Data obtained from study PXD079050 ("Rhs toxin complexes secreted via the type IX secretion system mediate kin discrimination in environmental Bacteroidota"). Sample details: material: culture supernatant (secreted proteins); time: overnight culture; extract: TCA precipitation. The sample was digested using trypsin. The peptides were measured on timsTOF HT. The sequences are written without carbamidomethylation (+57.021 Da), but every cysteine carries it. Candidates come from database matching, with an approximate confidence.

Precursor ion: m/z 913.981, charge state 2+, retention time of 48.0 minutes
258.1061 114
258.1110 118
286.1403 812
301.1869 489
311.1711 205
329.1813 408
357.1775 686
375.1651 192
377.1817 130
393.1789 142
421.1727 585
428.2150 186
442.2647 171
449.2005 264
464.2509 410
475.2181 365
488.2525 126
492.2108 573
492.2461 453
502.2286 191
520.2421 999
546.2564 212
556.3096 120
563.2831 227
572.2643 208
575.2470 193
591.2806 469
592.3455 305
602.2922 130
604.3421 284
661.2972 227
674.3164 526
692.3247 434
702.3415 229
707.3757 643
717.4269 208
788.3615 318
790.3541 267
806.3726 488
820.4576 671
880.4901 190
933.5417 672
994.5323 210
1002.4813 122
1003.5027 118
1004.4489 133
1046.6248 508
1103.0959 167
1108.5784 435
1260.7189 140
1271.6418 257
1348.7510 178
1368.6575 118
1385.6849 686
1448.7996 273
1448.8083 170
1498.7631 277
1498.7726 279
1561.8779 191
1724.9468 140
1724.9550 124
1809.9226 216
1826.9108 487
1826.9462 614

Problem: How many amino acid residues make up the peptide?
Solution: 15 residues.

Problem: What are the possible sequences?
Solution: NTLINYNNYITNLTR
Est. probability: 99%

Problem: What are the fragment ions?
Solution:
604.34 → y5
717.43 → y6
880.49 → y7
994.53 → y8
1108.58 → y9
1271.64 → y10
1385.68 → y11
1498.76 → y12
329.18 → b3
442.26 → b4
556.31 → b5
1368.66 → y11-NH3
311.17 → b3-H2O
702.34 → b6-NH3
301.19 → a3
1826.95 → parent
492.25 → internal NYIT